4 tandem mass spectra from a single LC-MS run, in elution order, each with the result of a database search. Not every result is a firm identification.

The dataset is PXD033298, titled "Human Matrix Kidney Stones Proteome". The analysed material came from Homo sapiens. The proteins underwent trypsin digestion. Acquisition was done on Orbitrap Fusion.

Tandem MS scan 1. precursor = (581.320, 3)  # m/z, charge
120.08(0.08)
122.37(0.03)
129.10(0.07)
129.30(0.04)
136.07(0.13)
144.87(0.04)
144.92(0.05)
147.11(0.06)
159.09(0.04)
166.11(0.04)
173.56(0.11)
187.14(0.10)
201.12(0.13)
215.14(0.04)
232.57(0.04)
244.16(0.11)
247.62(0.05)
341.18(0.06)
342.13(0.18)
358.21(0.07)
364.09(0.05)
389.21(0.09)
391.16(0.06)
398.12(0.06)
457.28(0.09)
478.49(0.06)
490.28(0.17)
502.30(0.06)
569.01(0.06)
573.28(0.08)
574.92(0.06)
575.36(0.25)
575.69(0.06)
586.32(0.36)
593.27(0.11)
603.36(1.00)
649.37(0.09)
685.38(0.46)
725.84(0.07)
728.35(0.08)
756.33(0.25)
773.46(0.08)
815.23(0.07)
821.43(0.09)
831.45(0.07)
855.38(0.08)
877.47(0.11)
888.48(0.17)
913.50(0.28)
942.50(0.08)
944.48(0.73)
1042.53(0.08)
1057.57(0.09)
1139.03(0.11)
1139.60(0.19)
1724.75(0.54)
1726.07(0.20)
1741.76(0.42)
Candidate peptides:
- RVYALPEDLVEVNPK (0.99)
Modifications: none
Molecular formula: C79H128N20O24
Labelled peaks: y1 (147.11) | y2 (244.16) | y3 (358.21) | y4 (457.28) | y5 (586.32) | y6 (685.38) | y8 (913.50) | y9 (1042.53) | y10 (1139.60) | b4 (490.28) | b5 (603.36) | b8 (944.48) | b9 (1057.57) | y1-H2O (129.10) | y3-NH3 (341.18) | b2-NH3++ (120.08) | b3-H2O++ (201.12) | a5 (575.36) | internal PED (342.13) | Y immonium (136.07)

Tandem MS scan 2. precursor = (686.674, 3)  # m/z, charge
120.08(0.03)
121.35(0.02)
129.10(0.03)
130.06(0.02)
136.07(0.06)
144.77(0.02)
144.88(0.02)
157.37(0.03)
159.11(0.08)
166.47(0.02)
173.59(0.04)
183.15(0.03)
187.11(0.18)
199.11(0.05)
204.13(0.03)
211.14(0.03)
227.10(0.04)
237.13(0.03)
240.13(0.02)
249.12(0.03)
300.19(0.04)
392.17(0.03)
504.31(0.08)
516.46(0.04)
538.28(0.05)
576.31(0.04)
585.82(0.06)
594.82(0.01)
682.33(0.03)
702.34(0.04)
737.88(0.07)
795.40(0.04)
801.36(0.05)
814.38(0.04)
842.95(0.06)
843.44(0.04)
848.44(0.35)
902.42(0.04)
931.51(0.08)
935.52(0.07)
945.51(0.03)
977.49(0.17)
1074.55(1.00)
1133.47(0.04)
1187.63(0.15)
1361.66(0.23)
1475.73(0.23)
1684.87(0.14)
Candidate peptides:
- GDSGGPLLCNNVAHGIVSYGK (0.80)
Labelled peaks: y2 (204.13) | y9 (931.51) | y13 (1361.66) | y14++ (737.88) | y16 (1684.87) | y16++ (842.95) | y1-H2O (129.10) | y2-NH3 (187.11) | y8-NH3 (843.44) | internal IVS (300.19) | Y immonium (136.07)

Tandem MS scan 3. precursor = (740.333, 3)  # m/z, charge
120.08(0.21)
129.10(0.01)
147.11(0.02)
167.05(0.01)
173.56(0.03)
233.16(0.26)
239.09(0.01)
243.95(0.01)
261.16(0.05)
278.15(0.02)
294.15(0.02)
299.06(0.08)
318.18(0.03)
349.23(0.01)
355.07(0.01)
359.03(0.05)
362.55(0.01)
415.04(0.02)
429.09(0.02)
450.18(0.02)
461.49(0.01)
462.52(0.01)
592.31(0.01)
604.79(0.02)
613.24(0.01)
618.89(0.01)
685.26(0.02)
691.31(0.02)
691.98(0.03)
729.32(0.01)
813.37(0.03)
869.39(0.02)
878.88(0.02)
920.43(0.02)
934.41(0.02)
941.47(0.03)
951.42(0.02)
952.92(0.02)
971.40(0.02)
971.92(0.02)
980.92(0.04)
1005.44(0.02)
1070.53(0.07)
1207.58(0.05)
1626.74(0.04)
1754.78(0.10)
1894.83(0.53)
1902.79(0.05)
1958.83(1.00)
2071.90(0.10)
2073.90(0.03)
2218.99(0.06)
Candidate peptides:
- FLGM[+15.9949]ESC[+58.0055]GIHETTFNSIMK (0.90)
Labelled peaks: y1 (147.11) | y2 (278.15) | y5 (592.31) | y8 (941.47) | y9 (1070.53) | y10 (1207.58) | y14++ (813.37) | y15 (1754.78) | y16++ (951.42) | y17 (1958.83) | y18 (2071.90) | y18+++ (691.31) | b2 (261.16) | b3 (318.18) | b17++ (971.40) | y1-H2O (129.10) | y15-NH3++ (869.39) | y17-CH4SO (1894.83) | a2 (233.16) | parent (2218.99)

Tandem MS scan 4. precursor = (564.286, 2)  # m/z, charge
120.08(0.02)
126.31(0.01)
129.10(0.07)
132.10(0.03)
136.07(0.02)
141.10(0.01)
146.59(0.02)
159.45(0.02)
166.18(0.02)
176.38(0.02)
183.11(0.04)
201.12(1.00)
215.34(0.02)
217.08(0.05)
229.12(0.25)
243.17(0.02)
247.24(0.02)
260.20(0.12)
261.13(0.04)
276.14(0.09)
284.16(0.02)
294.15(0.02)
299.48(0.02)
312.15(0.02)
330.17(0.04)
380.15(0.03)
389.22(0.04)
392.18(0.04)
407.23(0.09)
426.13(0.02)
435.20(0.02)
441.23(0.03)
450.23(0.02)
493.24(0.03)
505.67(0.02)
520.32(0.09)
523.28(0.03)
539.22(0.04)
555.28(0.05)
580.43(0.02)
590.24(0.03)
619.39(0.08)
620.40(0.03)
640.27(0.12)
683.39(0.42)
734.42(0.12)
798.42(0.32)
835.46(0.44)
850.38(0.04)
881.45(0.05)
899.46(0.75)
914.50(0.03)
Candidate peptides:
- DLTDYLM[+15.9949]KI (0.99)
Modifications: oxidation on M7
Molecular formula: C50H82N10O17S
Labelled peaks: y1 (132.10) | y2 (260.20) | y3 (407.23) | y4 (520.32) | y5 (683.39) | y6 (798.42) | y7 (899.46) | y7++ (450.23) | b2 (229.12) | b3 (330.17) | y2-NH3 (243.17) | y3-H2O (389.22) | y5-CH4SO (619.39) | y7-CH4SO (835.46) | y7-H2O (881.45) | y7-H2O++ (441.23) | b3-H2O (312.15) | b5-H2O (590.24) | b7-H2O (850.38) | a2 (201.12) | parent-H2O++ (555.28) | internal TD (217.08) | internal LM[+15.9949] (261.13) | internal M[+15.9949]K (276.14) | internal TDY (380.15) | internal DYL (392.18) | internal DYLM[+15.9949] (539.22) | Y immonium (136.07)